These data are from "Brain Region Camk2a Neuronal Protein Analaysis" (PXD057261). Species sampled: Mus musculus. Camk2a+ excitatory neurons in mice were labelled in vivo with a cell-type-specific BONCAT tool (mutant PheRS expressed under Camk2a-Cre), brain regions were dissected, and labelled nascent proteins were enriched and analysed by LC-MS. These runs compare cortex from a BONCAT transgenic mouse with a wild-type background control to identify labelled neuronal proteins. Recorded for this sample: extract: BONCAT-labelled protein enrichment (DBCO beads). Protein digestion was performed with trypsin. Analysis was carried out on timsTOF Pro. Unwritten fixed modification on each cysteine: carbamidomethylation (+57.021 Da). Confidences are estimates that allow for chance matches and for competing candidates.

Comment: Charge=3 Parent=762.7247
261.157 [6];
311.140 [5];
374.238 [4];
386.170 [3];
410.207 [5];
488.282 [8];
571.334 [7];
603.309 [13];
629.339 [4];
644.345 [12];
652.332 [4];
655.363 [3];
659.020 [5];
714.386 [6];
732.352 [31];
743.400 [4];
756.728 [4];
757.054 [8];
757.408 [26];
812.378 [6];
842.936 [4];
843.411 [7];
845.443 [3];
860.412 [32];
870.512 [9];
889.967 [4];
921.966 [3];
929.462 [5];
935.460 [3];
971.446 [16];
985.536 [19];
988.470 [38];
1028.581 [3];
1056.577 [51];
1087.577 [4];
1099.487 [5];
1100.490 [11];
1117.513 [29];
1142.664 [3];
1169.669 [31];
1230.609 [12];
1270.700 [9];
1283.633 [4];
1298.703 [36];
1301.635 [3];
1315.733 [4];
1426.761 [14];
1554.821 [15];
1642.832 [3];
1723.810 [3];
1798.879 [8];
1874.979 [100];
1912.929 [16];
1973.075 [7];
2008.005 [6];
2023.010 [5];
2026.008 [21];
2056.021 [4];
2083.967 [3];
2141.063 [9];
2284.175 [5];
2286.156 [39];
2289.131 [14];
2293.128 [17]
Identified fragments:
b10	1056.58
parent	2286.16
y8	988.47
b12	1298.70
y7	860.41
y6	732.35
b11	1169.67
y9	1117.51
b18	2026.01
b9	985.54
b17	1912.93
y8-17	971.45
b14	1554.82
b13	1426.76
y5	603.31
y10	1230.61
b6	644.35
y9-17	1100.49
b8	870.51
a12	1270.70
y19-17	2141.06
b16	1798.88
y4	488.28
parent-17^3	757.05
b18-18	2008.01
y2	261.16
y3	374.24
parent-18^3	756.73
y11-18	1283.63
a10	1028.58
y14	1642.83
y11	1301.64
int(EQQ)	386.17
Candidate sequences: {"KTPM(+15.99)GIILDALEQQEDNINK": "99%"}
Modifications: oxidation on M4 | Theoretical neutral mass: 2285.1573 Da | Mass error: -2.2 ppm | Explained intensity: 65% | Bond coverage: 12 of 19 | Source protein: PRA1 family protein 3 (Arl6ip5, Q8R5J9) | Measured neutral mass: 2285.152 Da